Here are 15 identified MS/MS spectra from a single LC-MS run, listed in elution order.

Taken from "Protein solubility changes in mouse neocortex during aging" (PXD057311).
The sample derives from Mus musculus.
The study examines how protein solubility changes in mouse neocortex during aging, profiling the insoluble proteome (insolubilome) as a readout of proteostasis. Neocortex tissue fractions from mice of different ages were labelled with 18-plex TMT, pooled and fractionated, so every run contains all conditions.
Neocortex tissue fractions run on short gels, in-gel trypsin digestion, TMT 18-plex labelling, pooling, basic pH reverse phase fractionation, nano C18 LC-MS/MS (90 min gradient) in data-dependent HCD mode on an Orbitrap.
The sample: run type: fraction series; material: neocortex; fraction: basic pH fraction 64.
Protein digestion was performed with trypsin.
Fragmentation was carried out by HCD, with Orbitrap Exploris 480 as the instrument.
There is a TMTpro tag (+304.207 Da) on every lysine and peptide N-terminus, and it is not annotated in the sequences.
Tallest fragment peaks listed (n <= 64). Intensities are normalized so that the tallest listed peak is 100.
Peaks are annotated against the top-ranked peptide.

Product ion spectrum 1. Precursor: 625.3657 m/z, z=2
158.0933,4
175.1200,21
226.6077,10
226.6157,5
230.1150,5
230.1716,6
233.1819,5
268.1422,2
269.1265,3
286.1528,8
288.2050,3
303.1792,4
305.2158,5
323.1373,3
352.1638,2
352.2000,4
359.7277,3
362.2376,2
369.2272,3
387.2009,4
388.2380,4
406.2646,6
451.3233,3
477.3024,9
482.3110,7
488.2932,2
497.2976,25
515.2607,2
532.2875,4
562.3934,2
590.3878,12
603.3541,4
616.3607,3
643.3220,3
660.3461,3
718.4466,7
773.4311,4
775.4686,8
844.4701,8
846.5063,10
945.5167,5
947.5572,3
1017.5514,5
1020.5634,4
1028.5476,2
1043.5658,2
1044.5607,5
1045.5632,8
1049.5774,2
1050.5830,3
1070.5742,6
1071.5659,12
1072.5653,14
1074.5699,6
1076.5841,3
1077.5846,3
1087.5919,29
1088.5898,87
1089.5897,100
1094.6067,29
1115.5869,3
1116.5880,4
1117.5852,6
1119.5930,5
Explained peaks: y1 +R 175.1200, y2 +Q 303.1792, y5 +GAT 532.2875, y6 +Q 660.3461, y7 +L 773.4311, y8 +A 844.4701, b1 +T 406.2646, b2 +A 477.3024, b3 +L 590.3878, b4 +Q 718.4466, b5 +G 775.4686, b6 +A 846.5063, b7 +T 947.5572, y1-17 158.0933, y2-17 286.1528, y3-17 387.2009, y5-17 515.2607, y6-17 643.3220, a3 562.3934, precursor-18^2 616.3607, internal-GAT 230.1150, whole tag 305.2158
Assignment: TALQGATQR 0.99
PTMs: only the fixed ones | Bonds covered: 8 of 8 | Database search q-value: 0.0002 | Order not shown by the fragments: none

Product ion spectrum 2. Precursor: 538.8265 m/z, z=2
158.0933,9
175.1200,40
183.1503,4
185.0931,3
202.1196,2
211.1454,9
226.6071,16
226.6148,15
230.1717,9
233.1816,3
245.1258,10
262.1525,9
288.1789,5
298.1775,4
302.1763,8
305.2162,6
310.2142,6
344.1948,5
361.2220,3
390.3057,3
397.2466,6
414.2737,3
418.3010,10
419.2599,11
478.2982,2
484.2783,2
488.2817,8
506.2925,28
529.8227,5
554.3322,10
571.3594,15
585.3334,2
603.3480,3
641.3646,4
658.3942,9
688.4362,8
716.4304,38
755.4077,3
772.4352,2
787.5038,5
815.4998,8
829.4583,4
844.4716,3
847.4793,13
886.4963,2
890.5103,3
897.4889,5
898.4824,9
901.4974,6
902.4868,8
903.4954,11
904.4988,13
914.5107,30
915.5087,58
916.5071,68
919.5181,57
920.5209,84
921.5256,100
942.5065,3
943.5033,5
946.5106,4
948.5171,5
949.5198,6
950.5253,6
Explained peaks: y1 +R 175.1200, y2 +S 262.1525, y3 +V 361.2220, y5 +PL 571.3594, y6 +S 658.3942, b1 +N 419.2599, b2 +S 506.2925, b3 +P 603.3480, b4 +L 716.4304, b5 +V 815.4998, y1-17 158.0933, y2-17 245.1258, y3-17 344.1948, y5-17 554.3322, y6-17 641.3646, b2-18 488.2817, b3-18 585.3334, a2 478.2982, a4 688.4362, a5 787.5038, precursor-18^2 529.8227, internal-SPL 298.1775, internal-PLV 310.2142, internal-SPLV 397.2466, whole tag 305.2162
Assignment: NSPLVSR 0.99
PTMs: only the fixed ones | Bonds covered: 6 of 6 | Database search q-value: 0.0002 | Order not shown by the fragments: none

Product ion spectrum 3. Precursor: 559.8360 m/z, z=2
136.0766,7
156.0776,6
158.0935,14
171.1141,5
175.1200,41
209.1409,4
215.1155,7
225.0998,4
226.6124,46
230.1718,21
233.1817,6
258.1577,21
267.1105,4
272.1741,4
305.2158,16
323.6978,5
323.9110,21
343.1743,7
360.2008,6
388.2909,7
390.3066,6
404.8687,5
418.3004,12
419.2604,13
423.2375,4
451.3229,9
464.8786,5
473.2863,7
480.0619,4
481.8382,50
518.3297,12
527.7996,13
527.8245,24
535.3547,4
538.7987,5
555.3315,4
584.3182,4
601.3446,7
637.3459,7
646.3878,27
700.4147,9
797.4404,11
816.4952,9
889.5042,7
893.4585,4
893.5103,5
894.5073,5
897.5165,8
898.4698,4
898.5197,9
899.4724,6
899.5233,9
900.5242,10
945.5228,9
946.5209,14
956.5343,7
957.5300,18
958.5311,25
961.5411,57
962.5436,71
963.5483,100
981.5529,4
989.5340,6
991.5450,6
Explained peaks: y1 +R 175.1200, y4 +GAG 360.2008, y5 +L 473.2863, y6 +Q 601.3446, y7 +V 700.4147, b1 +N 419.2604, b2 +V 518.3297, b3 +Q 646.3878, b5 +LG 816.4952, y1-17 158.0935, y2-17 215.1155, y4-17 343.1743, y6-17 584.3182, whole tag 305.2158
Assignment: NVQLGAGR 0.99
PTMs: only the fixed ones | Bonds covered: 6 of 7 | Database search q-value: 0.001 | Order not shown by the fragments: A6-G7

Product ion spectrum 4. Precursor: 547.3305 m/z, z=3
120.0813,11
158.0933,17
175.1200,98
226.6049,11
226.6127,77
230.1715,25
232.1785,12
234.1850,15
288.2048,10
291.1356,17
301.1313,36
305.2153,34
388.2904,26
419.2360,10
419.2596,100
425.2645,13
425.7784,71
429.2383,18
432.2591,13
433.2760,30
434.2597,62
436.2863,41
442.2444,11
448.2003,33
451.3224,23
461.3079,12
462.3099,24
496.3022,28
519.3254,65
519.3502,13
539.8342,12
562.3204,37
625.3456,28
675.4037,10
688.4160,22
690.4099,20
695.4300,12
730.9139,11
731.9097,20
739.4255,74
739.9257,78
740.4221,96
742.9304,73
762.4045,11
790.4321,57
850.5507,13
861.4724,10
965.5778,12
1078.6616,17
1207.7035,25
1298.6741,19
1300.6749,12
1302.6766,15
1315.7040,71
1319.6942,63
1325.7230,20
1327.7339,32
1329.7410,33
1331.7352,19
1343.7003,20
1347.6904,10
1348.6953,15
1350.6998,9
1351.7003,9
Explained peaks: y1 +R 175.1200, y5 850.5507, y5^2 425.7784, y6 +D 965.5778, y7 +L 1078.6616, y7^2 539.8342, y8 +E 1207.7035, b1 +Q 433.2760, b2 +E 562.3204, b3 +L 675.4037, b4 +D 790.4321, b5 +A 861.4724, y1-17 158.0933, whole tag 305.2153
Assignment: QELDATKAR 0.99
PTMs: only the fixed ones | Bonds covered: 6 of 8 | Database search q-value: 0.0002 | Order not shown by the fragments: T6-A8

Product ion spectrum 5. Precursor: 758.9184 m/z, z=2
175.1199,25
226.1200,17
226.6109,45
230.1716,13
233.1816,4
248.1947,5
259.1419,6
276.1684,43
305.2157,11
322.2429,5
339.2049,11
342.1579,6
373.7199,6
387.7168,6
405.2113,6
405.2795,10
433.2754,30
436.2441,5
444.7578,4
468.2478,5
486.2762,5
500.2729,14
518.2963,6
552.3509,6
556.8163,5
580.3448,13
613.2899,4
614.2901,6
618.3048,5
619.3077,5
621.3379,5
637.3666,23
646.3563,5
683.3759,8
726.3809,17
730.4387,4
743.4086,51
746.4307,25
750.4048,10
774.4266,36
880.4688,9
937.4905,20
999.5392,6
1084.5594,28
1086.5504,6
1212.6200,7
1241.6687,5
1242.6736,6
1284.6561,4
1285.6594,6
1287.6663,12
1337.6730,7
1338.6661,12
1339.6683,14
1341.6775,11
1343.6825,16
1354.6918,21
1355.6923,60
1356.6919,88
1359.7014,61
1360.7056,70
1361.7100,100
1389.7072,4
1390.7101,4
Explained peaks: y1 +R 175.1199, y2 +T 276.1684, y3 +E 405.2113, y4 +I 518.2963, y5 +Q 646.3563, y6 +P 743.4086, y7 +H 880.4688, y8 +G 937.4905, y9 +F 1084.5594, b1 +Q 433.2754, b2 +F 580.3448, b3 +G 637.3666, b4 +H 774.4266, b5^2 +P 436.2441, b6 +Q 999.5392, b6^2 500.2729, b7^2 +I 556.8163, b8 +E 1241.6687, b8^2 621.3379, y2-17 259.1419, y6-17 726.3809, a1 405.2795, a2 552.3509, a4 746.4307, precursor-17^2 750.4048, internal-PQI 339.2049, internal-FGH 342.1579, internal-PQIE 468.2478, whole tag 305.2157, b8 iso1 1242.6736
Assignment: QFGHPQIETR 0.99
PTMs: only the fixed ones | Bonds covered: 9 of 9 | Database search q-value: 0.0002 | Order not shown by the fragments: none

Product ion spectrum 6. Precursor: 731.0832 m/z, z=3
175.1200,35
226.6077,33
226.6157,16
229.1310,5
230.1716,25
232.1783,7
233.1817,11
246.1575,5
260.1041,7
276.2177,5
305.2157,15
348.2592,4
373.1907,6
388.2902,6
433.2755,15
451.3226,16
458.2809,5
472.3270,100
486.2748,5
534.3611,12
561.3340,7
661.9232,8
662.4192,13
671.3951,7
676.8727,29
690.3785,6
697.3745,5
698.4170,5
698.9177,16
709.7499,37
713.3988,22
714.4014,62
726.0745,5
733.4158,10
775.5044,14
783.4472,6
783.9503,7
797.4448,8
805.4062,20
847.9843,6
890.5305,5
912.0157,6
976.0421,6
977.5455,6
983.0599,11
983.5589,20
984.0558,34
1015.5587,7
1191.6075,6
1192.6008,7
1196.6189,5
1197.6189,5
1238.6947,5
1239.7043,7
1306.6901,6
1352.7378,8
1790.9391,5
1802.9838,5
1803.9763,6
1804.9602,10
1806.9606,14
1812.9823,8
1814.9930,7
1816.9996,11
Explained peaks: y1 +K 451.3226, b1 +Q 433.2755, b2 +Q 561.3340, b3 +E 690.3785, b4 +D 805.4062, b6 +KD 1352.7378, b6^2 676.8727, b7^2 +I 733.4158, b8^2 +Q 797.4448, y2-64 534.3611, y3-64 662.4192, y4-64 775.5044, y5-64 890.5305, precursor-64^3 709.7499, whole tag 305.2157
Assignment: QQEDKDIQM(ox)K 0.90
PTMs: oxidation on M9 | Bonds covered: 8 of 9 | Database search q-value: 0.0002 | Order not shown by the fragments: K5-D6

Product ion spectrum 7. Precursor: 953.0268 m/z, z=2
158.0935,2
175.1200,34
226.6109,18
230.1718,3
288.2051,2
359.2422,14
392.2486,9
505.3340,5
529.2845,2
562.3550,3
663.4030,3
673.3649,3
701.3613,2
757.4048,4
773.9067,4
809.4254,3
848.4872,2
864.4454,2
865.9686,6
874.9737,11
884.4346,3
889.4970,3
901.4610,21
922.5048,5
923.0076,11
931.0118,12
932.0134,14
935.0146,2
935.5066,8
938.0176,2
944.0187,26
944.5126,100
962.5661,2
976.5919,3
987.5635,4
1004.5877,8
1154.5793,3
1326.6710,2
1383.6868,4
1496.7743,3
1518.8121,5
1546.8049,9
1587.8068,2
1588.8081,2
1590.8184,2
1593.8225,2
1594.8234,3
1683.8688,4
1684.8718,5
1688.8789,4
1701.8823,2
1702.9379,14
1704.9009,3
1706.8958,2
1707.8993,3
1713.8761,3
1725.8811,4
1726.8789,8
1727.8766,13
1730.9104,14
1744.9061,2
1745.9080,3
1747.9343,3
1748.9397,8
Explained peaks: y1 +R 175.1200, y2 +L 288.2051, y3 +A 359.2422, y7 673.3649, y9 +PM 901.4610, y10^2 +R 529.2845, y15^2 757.4048, b1 +S 392.2486, b2 +I 505.3340, b3 +G 562.3550, b4 +T 663.4030, b6 +AN 848.4872, b7 +R 1004.5877, b13 1546.8049, b13^2 773.9067, b14^2 +A 809.4254, b15^2 +L 865.9686, y1-17 158.0935, y9-17 884.4346, y11-17 1154.5793, y13-17 1326.6710, y14-17 1383.6868, y15-17 1496.7743, b7-17 987.5635, a7 976.5919, a13 1518.8121, precursor-18^2 944.0187, precursor-17^2 944.5126
Assignment: SIGTANRPMGAGEALR 0.99
PTMs: only the fixed ones | Bonds covered: 10 of 15 | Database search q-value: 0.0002 | Order not shown by the fragments: A5-N6, P8-M9, G10-E13

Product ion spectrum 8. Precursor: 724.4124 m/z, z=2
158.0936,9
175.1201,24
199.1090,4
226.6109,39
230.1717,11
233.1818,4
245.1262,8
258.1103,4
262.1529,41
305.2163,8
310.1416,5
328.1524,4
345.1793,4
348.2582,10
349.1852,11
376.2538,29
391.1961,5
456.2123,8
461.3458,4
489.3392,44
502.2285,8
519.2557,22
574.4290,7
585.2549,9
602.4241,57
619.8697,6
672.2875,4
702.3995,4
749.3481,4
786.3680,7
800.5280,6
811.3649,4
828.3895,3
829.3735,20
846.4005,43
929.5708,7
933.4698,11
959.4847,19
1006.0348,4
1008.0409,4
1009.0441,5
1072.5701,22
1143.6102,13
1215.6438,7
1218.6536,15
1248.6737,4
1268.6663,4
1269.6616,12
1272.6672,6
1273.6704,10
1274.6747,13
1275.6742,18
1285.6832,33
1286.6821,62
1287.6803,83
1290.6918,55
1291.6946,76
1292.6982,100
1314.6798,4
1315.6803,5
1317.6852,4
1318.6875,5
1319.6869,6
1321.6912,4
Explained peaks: y1 +R 175.1201, y2 +S 262.1529, y3 +E 391.1961, y4 +Q 519.2557, y6 +TE 749.3481, y7 +P 846.4005, y8 +L 959.4847, y9 +L 1072.5701, b1 +A 376.2538, b2 +L 489.3392, b3 +L 602.4241, b5 +PT 800.5280, b6 +E 929.5708, y1-17 158.0936, y2-17 245.1262, y4-17 502.2285, y7-18 828.3895, y7-17 829.3735, a1 348.2582, a2 461.3458, a3 574.4290, internal-PTE-18 310.1416, internal-PTE 328.1524, internal-PTEQ 456.2123, internal-PTEQE 585.2549, internal-PTEQES 672.2875, whole tag 305.2163
Assignment: ALLPTEQESR 0.99
PTMs: only the fixed ones | Bonds covered: 9 of 9 | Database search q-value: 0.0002 | Order not shown by the fragments: none

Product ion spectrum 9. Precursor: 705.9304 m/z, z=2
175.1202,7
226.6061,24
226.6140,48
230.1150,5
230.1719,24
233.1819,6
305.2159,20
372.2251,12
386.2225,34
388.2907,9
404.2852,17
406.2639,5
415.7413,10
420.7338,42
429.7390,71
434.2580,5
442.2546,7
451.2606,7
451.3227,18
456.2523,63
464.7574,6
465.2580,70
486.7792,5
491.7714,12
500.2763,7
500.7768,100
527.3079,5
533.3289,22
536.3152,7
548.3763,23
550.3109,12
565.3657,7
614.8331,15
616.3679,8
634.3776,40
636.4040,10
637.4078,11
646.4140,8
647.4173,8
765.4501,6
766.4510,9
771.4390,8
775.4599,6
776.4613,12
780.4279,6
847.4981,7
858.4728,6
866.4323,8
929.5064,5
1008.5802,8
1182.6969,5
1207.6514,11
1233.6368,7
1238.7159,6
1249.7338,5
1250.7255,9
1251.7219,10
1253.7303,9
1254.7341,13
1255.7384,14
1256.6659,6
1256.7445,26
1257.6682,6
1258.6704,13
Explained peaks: y1 +K 451.3227, y2 +N 565.3657, y3 +A 636.4040, y4 +E 765.4501, b1 +V 404.2852, b2 +E 533.3289, b3 +I 646.4140, b4 +E 775.4599, whole tag 305.2159
Assignment: VEIEANK 0.90
PTMs: only the fixed ones | Bonds covered: 6 of 6 | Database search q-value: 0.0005 | Order not shown by the fragments: none

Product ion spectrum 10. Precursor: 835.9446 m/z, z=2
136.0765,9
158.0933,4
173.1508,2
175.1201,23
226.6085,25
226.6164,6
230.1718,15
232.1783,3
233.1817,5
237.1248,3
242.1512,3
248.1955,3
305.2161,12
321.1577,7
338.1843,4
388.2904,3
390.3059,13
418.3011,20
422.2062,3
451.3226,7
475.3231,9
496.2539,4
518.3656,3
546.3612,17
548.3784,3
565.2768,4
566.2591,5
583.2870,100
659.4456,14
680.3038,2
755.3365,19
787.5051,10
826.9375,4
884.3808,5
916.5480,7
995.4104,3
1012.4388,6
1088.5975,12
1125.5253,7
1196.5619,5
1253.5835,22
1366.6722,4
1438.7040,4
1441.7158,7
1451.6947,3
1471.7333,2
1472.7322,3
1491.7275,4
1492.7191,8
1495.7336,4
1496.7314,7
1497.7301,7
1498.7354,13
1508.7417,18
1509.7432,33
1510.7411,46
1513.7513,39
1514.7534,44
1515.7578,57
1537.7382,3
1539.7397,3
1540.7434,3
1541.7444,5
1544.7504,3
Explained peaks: y1 +R 175.1201, y2 +Y 338.1843, y4 +GT 496.2539, y5 +S 583.2870, y7 +GD 755.3365, y8 +E 884.3808, y9 +Q 1012.4388, y10 +L 1125.5253, y11 +A 1196.5619, y12 +G 1253.5835, b1 +L 418.3011, b2 +G 475.3231, b3 +A 546.3612, b4 +L 659.4456, b5 +Q 787.5051, b6 +E 916.5480, b8 +GD 1088.5975, y1-17 158.0933, y2-17 321.1577, y3-17 422.2062, y5-18 565.2768, y5-17 566.2591, y6-18 680.3038, y9-17 995.4104, a1 390.3059, a3 518.3656, precursor-18^2 826.9375, internal-LQ 242.1512, imm(Y) 136.0765, whole tag 305.2161
Assignment: LGALQEGDSGTYR 0.99
PTMs: only the fixed ones | Bonds covered: 10 of 12 | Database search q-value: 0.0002 | Order not shown by the fragments: G7-D8, G10-T11

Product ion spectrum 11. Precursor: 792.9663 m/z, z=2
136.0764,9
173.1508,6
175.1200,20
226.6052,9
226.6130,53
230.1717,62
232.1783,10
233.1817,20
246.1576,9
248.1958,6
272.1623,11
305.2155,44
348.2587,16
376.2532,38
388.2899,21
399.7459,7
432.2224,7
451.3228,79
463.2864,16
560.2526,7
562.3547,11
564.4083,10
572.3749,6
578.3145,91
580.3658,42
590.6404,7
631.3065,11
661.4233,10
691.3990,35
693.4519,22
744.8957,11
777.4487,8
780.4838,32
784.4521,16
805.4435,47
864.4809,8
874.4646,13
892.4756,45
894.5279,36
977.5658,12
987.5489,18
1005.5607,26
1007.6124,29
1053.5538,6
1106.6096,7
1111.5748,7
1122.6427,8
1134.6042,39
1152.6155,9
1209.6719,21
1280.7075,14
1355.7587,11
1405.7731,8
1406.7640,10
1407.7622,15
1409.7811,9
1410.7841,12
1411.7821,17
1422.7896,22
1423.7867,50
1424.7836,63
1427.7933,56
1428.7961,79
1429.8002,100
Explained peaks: y1 +K 451.3228, y2 +E 580.3658, y3 +L 693.4519, y4 +S 780.4838, y5 +N 894.5279, y6 +L 1007.6124, y7 +D 1122.6427, y8 +S 1209.6719, b1 +A 376.2532, b2 +S 463.2864, b3 +D 578.3145, b4 +L 691.3990, b5 +N 805.4435, b6 +S 892.4756, b7 +L 1005.5607, b8 +E 1134.6042, y2-18 562.3547, b6-18 874.4646, b7-18 987.5489, a1 348.2587, a5 777.4487, a6 864.4809, a7 977.5658, a8 1106.6096, precursor-17^2 784.4521, whole tag 305.2155
Assignment: ASDLNSLEK 0.99
PTMs: only the fixed ones | Bonds covered: 8 of 8 | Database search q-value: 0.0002 | Order not shown by the fragments: none

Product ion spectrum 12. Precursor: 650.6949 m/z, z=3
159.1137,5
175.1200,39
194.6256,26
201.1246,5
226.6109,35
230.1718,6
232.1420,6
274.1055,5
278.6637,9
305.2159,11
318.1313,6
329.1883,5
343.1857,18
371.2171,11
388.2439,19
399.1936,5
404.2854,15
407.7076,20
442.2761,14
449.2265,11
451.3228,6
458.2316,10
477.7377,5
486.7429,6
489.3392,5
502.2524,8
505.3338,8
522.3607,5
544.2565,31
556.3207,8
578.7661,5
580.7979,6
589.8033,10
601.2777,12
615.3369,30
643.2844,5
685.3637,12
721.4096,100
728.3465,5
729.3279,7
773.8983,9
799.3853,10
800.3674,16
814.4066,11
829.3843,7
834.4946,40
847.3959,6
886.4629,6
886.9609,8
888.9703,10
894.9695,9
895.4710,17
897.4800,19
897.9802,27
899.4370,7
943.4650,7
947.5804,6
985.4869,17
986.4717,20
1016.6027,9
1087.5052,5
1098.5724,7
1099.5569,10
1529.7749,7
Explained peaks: y1 +R 175.1200, y3 +GR 388.2439, y3^2 194.6256, y9^2 502.2524, y11^2 +II 615.3369, y14^2 +TTD 773.8983, b1 +V 404.2854, b2 +T 505.3338, b4 +TD 721.4096, b5 +I 834.4946, b6 +I 947.5804, y3-17 371.2171, y6-18 728.3465, y6-17 729.3279, y7-18 799.3853, y7-17 800.3674, y8-17 899.4370, y9-18 985.4869, y9-17 986.4717, y10-18 1098.5724, y10-17 1099.5569, y14-17 1529.7749, b7-18 1016.6027, internal-IS 201.1246, internal-TTD 318.1313, whole tag 305.2159
Assignment: VTTDIISVANEDGRR 0.99
PTMs: only the fixed ones | Bonds covered: 7 of 14 | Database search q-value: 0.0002 | Order not shown by the fragments: T3-D4, S7-D12, G13-R14

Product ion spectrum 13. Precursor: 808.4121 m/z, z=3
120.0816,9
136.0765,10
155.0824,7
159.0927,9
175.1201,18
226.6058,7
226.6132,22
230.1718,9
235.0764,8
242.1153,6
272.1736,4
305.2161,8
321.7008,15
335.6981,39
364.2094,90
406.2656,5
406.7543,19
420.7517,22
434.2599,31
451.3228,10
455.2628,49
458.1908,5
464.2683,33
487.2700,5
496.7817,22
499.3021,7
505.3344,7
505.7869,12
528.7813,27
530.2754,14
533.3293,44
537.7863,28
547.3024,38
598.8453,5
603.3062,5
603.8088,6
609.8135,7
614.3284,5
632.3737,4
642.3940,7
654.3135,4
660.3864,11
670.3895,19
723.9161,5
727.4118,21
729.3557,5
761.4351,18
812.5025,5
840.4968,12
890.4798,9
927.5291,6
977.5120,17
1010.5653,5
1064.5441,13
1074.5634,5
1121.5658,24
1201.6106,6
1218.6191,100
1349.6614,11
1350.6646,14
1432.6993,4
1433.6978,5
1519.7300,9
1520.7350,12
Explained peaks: y1 +R 175.1201, y5 547.3024, y6 +L 660.3864, y7 +T 761.4351, y8 +E 890.4798, y9 +S 977.5120, y10 +S 1064.5441, y11 +G 1121.5658, y12 +P 1218.6191, y12^2 609.8135, y13 +M 1349.6614, b1 +E 434.2599, b2 +V 533.3293, b3 +H 670.3895, b3^2 335.6981, b4 +G 727.4118, b4^2 364.2094, b5 +I 840.4968, b5^2 420.7517, b6 +S 927.5291, b6^2 464.2683, b7 +M(ox) 1074.5634, b7^2 537.7863, b8^2 +M 603.3062, y5-17 530.2754, y14-64 1432.6993, y15-64 1519.7300, b6-18^2 455.2628, b7-64 1010.5653, b7-18^2 528.7813, a1 406.2656, a2 505.3344, a3 642.3940, a5 812.5025, internal-PG 155.0824, internal-SM(ox) 235.0764, internal-PGS 242.1153, internal-PGSSE 458.1908, imm(F) 120.0816, whole tag 305.2161, b8^2 iso1 603.8088, y13 iso1 1350.6646, y14-64 iso1 1433.6978, y15-64 iso1 1520.7350
Assignment: EVHGISM(ox)MPGSSETLPAGFR 0.99
PTMs: oxidation on M7 | Bonds covered: 16 of 19 | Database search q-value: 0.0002 | Order not shown by the fragments: P16-F19

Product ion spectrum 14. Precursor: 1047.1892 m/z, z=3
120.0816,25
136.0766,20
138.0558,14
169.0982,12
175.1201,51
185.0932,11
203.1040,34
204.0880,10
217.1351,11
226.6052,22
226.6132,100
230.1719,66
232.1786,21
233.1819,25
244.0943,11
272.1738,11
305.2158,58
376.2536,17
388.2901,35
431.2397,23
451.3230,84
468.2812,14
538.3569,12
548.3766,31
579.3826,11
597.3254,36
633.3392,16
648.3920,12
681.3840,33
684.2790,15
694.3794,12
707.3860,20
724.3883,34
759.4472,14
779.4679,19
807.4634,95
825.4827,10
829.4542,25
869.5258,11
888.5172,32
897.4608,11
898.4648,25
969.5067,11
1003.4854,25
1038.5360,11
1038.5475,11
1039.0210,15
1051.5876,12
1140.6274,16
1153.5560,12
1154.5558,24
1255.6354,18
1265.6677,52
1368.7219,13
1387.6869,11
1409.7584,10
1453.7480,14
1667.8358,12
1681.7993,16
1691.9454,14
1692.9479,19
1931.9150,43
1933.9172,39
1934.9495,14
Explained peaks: y1 +R 175.1201, y4 +AQG 431.2397, y6 +HI 681.3840, y8 +TD 897.4608, y12 1265.6677, y12^2 633.3392, y14 +ST 1453.7480, b1 +Y 468.2812, b2 +E 597.3254, b3 +P 694.3794, b4 +I 807.4634, b6 +PF 1051.5876, a4 779.4679, imm(F) 120.0816, imm(Y) 136.0766, whole tag 305.2158
Assignment: YEPIPFSASM(ox)NESTPTGITDHIAQGR 0.90
PTMs: oxidation on M10 | Bonds covered: 11 of 25 | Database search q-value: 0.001 | Order not shown by the fragments: P5-F6, S7-E12, S13-T14, P15-I18, T19-D20, H21-I22, A23-G25

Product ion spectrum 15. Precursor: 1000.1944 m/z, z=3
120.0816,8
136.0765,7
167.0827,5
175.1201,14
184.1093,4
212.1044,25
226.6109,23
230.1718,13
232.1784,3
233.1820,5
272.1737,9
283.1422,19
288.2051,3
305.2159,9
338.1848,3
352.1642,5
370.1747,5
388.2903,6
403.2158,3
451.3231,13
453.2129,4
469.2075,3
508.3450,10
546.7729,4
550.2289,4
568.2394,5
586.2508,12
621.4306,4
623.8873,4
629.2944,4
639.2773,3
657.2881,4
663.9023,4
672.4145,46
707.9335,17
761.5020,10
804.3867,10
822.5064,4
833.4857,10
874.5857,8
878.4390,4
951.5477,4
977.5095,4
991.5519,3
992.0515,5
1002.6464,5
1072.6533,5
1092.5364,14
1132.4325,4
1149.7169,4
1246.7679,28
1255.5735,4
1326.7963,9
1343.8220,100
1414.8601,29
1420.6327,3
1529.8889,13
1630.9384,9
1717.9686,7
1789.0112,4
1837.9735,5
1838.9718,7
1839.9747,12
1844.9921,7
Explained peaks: y1 +K 451.3231, y2 +G 508.3450, y3 +L 621.4306, y5 +SN 822.5064, y6 +E 951.5477, b5 878.4390, b6 +V 977.5095, b7 +D 1092.5364, b7^2 546.7729, imm(F) 120.0816, imm(Y) 136.0765, whole tag 305.2159
Assignment: SHYADVDPENQNFLLESNLGK 0.90
PTMs: only the fixed ones | Bonds covered: 8 of 20 | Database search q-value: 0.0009 | Order not shown by the fragments: S1-D5, P8-L15, S17-N18